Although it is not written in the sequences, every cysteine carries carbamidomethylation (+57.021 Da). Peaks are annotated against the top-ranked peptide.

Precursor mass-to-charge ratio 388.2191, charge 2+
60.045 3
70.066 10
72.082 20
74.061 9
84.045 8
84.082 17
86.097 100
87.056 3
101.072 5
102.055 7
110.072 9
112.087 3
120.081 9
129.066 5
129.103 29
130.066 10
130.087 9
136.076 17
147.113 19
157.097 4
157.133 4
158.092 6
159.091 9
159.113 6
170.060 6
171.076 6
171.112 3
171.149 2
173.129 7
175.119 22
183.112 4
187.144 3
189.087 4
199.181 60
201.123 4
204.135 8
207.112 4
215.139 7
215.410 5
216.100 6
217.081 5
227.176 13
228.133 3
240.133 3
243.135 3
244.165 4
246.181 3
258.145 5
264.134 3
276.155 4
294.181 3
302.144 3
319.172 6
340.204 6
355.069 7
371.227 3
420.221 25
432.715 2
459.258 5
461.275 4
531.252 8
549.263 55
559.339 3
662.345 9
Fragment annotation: 60.045 is imm. S, 74.061 is imm. T, 84.045 is imm. E-H2O, 86.097 is imm. L/I, 102.055 is imm. E, 112.087 is imm. R-NH3, 158.092 is y1-NH3, 171.076 is internal TS-H2O, 175.119 is y1, 189.087 is internal TS, 199.181 is a2, 215.139 is internal LE-CO, 227.176 is b2, 243.135 is internal LE, 302.144 is y3-NH3, 319.172 is y3, 420.221 is y4, 531.252 is y5-H2O, 549.263 is y5, 662.345 is y6
Ranking:
1. LLETSGR, probability 98%
Formula: C32H58N10O12 | Mass error: +0.1 ppm | Intensity explained: 54% | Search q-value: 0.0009 | Protein match: Uncharacterized protein (Esi_0015_0028, D8LFG8) | Protein's organism: Ectocarpus siliculosus | Neutral mass: 774.424 Da

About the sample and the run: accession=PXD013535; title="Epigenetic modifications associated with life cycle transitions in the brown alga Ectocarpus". The sample comes from Ectocarpus siliculosus. Sample details: strain: Ec32; material: histones from isolated nuclei; extract: acid-extracted histones, SDS-PAGE gel band, protease digest. The proteins underwent trypsin digestion. Fragment spectra were generated by HCD and measured on Q Exactive HF-X.